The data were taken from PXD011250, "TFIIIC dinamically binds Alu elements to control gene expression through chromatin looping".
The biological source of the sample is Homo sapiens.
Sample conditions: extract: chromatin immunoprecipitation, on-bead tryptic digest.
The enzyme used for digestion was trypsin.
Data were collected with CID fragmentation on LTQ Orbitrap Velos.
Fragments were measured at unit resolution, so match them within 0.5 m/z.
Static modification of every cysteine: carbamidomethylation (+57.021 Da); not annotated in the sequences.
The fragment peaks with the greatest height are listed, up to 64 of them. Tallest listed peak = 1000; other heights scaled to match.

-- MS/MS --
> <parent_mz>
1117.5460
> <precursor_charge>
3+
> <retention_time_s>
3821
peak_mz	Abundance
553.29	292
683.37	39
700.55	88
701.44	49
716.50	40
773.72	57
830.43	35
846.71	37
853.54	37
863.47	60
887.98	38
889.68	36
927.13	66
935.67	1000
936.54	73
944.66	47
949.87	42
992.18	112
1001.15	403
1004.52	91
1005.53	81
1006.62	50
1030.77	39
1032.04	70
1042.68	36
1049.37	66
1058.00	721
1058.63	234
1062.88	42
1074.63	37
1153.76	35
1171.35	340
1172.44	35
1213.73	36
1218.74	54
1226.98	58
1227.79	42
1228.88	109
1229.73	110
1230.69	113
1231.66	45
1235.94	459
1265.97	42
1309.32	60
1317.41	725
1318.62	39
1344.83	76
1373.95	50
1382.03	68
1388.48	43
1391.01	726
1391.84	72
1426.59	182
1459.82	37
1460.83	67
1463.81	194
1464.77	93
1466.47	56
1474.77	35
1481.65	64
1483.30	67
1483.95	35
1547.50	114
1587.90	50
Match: EQQNAFYEILNMPNLNEEQRN(-17.03)GFIQSLK
Chance of being right: 0.25
Could also be: EQQNAFYEILNMPNLNEEQ(-17.03)RNGFIQSLK (0.05)
These differ only in where the modification sits.
Measured neutral mass: 3349.616 Da
What each peak is (best match): 935.67 -> y16++; 1391.01 -> y23++; 1317.41 -> y22++; 1058.00 -> y18++; 1235.94 -> y21++; 1001.15 -> y17++; 1171.35 -> y20++; 553.29 -> b5-H2O; 1463.81 -> b12-H2O; 1426.59 -> y24++; 1547.50 -> y26++; 992.18 -> y17-H2O++; 1464.77 -> b12-H2O isotope; 1483.30 -> y25++; 1481.65 -> b12; 716.50 -> y12++; 1153.76 -> b19++